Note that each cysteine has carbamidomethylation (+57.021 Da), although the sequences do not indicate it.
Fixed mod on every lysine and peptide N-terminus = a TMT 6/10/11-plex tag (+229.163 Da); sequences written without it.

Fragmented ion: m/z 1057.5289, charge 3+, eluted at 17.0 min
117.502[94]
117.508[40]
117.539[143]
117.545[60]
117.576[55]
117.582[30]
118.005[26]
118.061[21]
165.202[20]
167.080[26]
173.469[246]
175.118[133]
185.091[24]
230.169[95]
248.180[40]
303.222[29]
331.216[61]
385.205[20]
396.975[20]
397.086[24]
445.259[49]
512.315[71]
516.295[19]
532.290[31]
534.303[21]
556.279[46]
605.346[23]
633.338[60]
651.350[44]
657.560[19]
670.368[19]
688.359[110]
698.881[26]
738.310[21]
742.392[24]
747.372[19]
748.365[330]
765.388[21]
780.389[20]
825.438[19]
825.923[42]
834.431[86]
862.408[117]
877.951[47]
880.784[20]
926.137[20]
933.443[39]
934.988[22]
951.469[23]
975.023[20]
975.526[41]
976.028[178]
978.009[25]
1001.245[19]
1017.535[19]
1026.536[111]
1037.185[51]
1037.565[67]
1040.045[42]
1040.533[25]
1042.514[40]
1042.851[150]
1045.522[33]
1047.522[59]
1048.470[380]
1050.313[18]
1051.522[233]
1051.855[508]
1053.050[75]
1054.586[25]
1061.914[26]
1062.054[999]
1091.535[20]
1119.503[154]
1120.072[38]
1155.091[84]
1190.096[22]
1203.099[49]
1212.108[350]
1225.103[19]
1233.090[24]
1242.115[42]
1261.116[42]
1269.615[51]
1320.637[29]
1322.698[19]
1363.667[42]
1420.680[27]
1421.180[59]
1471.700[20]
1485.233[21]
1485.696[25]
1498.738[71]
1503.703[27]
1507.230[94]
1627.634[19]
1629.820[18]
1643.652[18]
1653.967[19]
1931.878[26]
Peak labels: y21(2+) 1062.054, prec-NH3(3+) 1051.855, b8 1048.470, y24(2+) 1212.108, b5 748.365, prec-H2O(3+) 1051.522, b9 1119.503, y1 175.118, b6 862.408, y20(2+) 1026.536, y6 688.359, tag ion 230.169, y16(2+) 834.431, y23(2+) 1155.091, y21-H2O(2+) 1053.050, b28(2+) 1498.738, y9-NH3 1037.565, b1 331.216, b4 633.338, y28(2+) iso1 1421.180, y25(2+) 1269.615, y24-H2O(2+) 1203.099, b2 445.259, y17(2+) 877.951, y27(2+) 1363.667, b23(2+) 1242.115, y25-NH3(2+) 1261.116, y16-NH3(2+) 825.923, b7 933.443, b3 532.290, a1 303.222, y28(2+) 1420.680, b13 1503.703, y13(2+) 698.881, internal-PS-H2O 167.080, y19(2+) 978.009, y9 1054.586, b13-H2O 1485.696, y14(2+) 742.392, internal-PS 185.091, a4 605.346, internal-PSLS 385.205, y12-NH3 1322.698, y20-H2O(2+) 1017.535, y16-H2O(2+) 825.438, y12(2+) 670.368
Leading candidate: TNSTN[+0.9840]NADAPSLSPSSGPSTPLRPSSIER 98%
Calculated monoisotopic mass: 3169.5690 Da | Precursor error: -1.3 ppm | Bond coverage: 18 of 28 | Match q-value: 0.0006 | Source protein: Uncharacterized protein (CTHT_0057340, G0SCI4) | Species: Chaetomium thermophilum | Observed mass: 3169.565 Da | Order not shown by the fragments: S11-L12, P14-S15, P18-T20, P21-R23, P24-E28

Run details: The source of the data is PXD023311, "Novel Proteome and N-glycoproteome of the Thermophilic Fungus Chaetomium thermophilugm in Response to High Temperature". The sample was sourced from Thermochaetoides thermophila. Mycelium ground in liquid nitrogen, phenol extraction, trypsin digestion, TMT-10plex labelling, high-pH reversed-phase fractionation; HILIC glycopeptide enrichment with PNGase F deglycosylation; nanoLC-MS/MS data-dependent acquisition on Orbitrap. Recorded for this sample: strain: CGMCC 3.17990; material: mycelium; medium: CCM medium; time: 3 days growth; temperature: 30, 50 and 55 °C mixed in one TMT set; fraction: 14. Digested with trypsin. Mass spectrometer: Q Exactive Plus. Fragmentation method: HCD.